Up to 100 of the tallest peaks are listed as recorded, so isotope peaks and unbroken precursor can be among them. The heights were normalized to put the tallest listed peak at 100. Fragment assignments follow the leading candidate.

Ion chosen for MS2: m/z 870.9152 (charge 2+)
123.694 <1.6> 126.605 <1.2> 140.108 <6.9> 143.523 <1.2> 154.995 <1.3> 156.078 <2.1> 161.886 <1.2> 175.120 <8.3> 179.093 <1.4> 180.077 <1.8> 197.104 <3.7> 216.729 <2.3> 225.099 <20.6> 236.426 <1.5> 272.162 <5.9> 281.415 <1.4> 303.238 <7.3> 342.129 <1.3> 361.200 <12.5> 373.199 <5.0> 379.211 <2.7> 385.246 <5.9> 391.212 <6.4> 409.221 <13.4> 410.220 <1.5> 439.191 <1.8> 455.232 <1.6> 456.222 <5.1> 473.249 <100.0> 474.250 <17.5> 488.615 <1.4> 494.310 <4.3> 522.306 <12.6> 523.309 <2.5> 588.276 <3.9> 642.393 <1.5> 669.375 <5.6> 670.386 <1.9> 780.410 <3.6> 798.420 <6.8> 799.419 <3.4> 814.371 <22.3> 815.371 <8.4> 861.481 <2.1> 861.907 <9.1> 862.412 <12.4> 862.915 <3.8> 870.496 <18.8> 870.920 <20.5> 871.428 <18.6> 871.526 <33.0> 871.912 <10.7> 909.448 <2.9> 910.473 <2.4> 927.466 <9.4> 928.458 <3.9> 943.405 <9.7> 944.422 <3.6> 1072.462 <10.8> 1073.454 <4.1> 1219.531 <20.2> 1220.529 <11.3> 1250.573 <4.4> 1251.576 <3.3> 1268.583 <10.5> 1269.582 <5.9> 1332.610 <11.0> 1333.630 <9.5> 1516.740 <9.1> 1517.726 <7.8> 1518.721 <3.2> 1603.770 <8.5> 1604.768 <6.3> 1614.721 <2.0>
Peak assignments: y1 (175.120), a2 (197.104), b2 (225.099), internal SK(+56.03) (272.162), internal PED (342.129), internal SK(+56.03)L (385.246), b3-H2O (391.212), b3 (409.221), b3 M+1 (410.220), y4-H2O (455.232), y4-NH3 (456.222), y4 (473.249), y4 M+1 (474.250), a4 (494.310), b4 (522.306), b4 M+1 (523.309), y5 (588.276), b5 (669.375), b6-H2O (780.410), b6 (798.420), b6 M+1 (799.419), y7 (814.371), y7 M+1 (815.371), precursor-H2O^2 (861.907), precursor-NH3^2 (862.412), precursor-NH3^2 M+1 (862.915), precursor^2 (870.920), precursor^2 M+1 (871.428), b7-H2O (909.448), b7 (927.466), y8 (943.405), y9 (1072.462), y10 (1219.531), y10 M+1 (1220.529), b10-H2O (1250.573), b10-H2O M+1 (1251.576), b10 (1268.583), b10 M+1 (1269.582), y11 (1332.610), y12 (1516.740), y13 (1603.770), y13 M+1 (1604.768)
Putative peptide: HSK(+56.03)LFEEPEDPSNR (0.90)
Modified residues: propionylation on K3 | Formula: C75H113N21O27 | Monoisotopic mass: 1739.8115 Da | Precursor error: +2.5 ppm | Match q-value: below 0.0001 | Observed mass: 1739.816 Da | Order taken from the database: P8-E9, P11-N13

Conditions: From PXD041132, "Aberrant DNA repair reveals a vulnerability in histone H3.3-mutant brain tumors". The sample originates from Homo sapiens. Sample details: strain: U2OS; material: cells (histone gel bands from total extract). Proteins were digested with trypsin. Run on Q Exactive HF, fragmented with HCD.